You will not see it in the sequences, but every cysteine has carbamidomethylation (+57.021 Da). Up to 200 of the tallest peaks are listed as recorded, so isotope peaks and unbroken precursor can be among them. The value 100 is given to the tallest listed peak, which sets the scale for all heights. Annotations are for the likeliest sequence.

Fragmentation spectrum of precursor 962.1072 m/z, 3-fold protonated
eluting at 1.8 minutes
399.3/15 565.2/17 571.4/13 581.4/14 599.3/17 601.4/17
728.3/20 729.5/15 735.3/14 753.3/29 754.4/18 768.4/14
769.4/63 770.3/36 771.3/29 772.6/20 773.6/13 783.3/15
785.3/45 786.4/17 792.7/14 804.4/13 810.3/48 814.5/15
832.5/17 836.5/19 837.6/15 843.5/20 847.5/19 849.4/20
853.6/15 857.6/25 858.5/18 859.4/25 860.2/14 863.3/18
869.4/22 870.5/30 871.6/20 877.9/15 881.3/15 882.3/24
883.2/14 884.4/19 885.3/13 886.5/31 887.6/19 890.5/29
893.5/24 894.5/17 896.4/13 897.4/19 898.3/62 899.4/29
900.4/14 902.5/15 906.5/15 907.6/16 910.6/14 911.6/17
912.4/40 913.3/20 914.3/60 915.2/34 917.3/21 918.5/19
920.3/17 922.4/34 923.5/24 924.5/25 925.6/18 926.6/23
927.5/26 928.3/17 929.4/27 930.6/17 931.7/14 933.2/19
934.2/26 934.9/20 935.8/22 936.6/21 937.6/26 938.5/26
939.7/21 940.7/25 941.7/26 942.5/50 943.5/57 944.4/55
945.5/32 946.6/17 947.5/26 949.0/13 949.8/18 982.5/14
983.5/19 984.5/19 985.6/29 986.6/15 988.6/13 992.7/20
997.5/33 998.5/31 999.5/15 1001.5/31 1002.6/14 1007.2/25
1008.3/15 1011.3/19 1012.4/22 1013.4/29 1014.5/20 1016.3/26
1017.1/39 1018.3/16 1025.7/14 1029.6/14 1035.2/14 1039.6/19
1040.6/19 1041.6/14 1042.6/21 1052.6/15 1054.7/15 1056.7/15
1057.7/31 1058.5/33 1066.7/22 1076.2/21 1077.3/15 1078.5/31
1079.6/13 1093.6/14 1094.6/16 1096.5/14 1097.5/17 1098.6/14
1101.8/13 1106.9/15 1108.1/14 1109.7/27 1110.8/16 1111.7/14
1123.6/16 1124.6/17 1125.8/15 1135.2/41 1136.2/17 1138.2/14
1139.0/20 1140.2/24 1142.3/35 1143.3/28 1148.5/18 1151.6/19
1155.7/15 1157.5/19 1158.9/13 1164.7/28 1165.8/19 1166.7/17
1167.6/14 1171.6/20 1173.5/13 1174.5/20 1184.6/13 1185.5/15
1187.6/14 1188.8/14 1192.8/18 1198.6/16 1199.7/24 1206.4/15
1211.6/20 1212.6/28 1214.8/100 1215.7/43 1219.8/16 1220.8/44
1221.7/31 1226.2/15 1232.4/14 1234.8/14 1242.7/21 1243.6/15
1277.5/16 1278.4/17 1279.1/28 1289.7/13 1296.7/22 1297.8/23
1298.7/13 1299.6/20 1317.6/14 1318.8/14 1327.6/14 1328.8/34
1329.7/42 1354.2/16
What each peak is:
* 565.2 = y4
* 599.3 = b6
* 728.3 = y5 or b7
* 785.3 = y6
* 786.4 = y6 13C
* 914.3 = y7
* 915.2 = y7 13C
* 942.5 = y16++
* 1001.5 = b10
* 1002.6 = b10 13C
* 1013.4 = y8
* 1014.5 = y8 13C
* 1058.5 = b11
* 1171.6 = b12
Best match: EGVITVEDGTGLEDELDVVEGM[Dioxidation]QFDR [unlikely]

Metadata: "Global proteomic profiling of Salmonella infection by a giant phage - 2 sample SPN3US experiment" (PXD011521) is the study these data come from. Proteolysis was carried out with trypsin. Recorded on LTQ Orbitrap Velos. Fragment tolerance: 0.5 m/z.